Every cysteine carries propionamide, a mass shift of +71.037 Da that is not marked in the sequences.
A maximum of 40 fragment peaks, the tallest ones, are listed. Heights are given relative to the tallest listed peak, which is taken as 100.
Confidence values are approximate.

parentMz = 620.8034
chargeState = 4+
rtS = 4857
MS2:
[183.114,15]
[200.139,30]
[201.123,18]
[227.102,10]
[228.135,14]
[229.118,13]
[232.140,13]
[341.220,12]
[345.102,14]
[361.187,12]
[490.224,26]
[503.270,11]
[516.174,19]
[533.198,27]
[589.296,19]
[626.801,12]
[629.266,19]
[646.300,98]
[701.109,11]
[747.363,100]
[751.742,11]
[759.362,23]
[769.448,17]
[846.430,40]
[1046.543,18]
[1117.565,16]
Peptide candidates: {"QAADM[Oxidation]ILLDDNFASIVTGVEEGR": 0.90}
Modified residues: oxidation on M5
Chemical formula: C105H170N28O39S
Error: -2.2 ppm
Bond coverage: 10 of 22
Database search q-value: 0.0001
Observed mass: 2479.184 Da
What each peak is: 183.114 [internal SI-H2O], 201.123 [internal SI], 229.118 [internal LD], 232.140 [y2], 345.102 [internal DDN], 361.187 [y3], 490.224 [y4], 516.174 [b5-NH3], 533.198 [b5], 589.296 [y5], 629.266 [b6-NH3], 747.363 [y7], 759.362 [b7], 846.430 [y8], 1046.543 [y10], 1117.565 [y11]

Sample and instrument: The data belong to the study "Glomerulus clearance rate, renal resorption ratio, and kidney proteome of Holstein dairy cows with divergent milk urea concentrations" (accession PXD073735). organism=Bos taurus. The proteins underwent trypsin digestion. Data acquired on Q Exactive HF.